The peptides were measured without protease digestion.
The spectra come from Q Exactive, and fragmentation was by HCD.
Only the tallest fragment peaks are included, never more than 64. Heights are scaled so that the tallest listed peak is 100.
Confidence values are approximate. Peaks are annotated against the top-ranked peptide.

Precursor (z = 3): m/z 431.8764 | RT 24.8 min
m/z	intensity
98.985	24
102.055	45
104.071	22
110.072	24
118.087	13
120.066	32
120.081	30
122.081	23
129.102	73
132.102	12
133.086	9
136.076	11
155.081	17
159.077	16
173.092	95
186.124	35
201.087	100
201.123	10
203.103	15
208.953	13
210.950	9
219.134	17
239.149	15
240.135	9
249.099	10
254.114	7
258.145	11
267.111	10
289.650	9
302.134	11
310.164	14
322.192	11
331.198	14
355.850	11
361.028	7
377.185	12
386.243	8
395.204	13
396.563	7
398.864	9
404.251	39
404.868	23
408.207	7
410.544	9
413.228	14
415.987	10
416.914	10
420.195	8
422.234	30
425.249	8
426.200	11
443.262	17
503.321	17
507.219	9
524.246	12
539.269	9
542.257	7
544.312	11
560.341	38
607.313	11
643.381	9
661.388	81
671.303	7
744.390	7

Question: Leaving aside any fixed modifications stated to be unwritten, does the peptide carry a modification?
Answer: Yes, it carries oxidation on M8.

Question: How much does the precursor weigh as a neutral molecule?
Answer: 1292.607 Da. Working: subtract the proton mass 1.00728 from the m/z, then multiply by 3.

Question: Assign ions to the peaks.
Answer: 102.055 y1-H2O, 110.072 imm H, 120.066 y1, 120.081 imm F, 240.135 b2-H2O, 254.114 b4-NH3 2+, 258.145 b2, 377.185 y6-NH3 2+, 395.204 b3, 410.544 prec-CH4SO 3+, 426.200 prec-NH3 3+, 507.219 b4-NH3, 524.246 b4, 542.257 y4, 607.313 y5-CH4SO, 671.303 y5

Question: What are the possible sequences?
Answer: KEHEVEKM(ox)FT
Probability correct: 99%
Alternative assignments: -
Likely co-fragmented peptide: AETGVGKTV, charge 2, m/z 431.24; its peaks: 118.087 y1, 201.087 b2, 219.134 y2, 302.134 b3, 404.251 y4, 503.321 y5, 560.341 y6, 661.388 y7, 744.390 b8